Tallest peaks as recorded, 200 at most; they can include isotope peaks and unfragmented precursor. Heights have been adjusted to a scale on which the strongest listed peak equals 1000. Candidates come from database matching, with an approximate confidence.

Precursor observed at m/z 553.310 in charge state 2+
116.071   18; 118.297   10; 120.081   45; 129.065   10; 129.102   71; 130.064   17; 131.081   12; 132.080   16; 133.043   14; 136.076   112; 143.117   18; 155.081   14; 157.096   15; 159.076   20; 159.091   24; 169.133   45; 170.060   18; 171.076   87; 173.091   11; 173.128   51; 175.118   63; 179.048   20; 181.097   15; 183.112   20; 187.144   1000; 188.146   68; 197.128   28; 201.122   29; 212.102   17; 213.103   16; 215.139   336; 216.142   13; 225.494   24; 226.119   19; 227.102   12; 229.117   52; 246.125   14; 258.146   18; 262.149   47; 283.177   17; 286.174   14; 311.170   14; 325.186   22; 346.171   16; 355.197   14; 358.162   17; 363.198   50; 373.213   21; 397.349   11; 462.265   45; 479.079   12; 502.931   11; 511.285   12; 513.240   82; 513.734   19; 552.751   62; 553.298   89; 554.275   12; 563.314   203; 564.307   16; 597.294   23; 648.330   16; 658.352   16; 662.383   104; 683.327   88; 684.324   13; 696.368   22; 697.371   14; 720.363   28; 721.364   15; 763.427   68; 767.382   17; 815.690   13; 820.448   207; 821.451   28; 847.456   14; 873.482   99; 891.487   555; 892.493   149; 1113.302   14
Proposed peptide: TLAGTVTVTSR 90%
Matched intensity: 70%
Cleavages seen: 9 of 10
Source protein: Nectin-2 (NECTIN2, Q92692)
Protein positions: 212-222
Order not shown by the fragments: T1-L2
Fragment ions: a2 187.144, y9 891.487, b2 215.139, y8 820.448, y5 563.314, y9 13C 892.493, y6 662.383, y9-H2O 873.482, y7 763.427, a2 13C 188.146, y1 175.118, TV-CO internal 173.128, y3 363.198, y2 262.149, y4 462.265, TV internal 201.122, b2-H2O 197.128, y8 13C 821.451, b4-H2O 325.186, y7-H2O++ 373.213, GT internal 159.076, TV-H2O internal 183.112, GTV internal 258.146, y3-NH3 346.171, b3 286.174, b2 13C 216.142, GT-CO internal 131.081, AG internal 129.065

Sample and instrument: The sample originates from Homo sapiens. Sample conditions: material: urine; clinical group: healthy; extract: protein fraction (ultrafiltration retentate, digested); fraction: fraction 3-5; method: LC-MS/MS, Q Exactive. Fragmentation by HCD.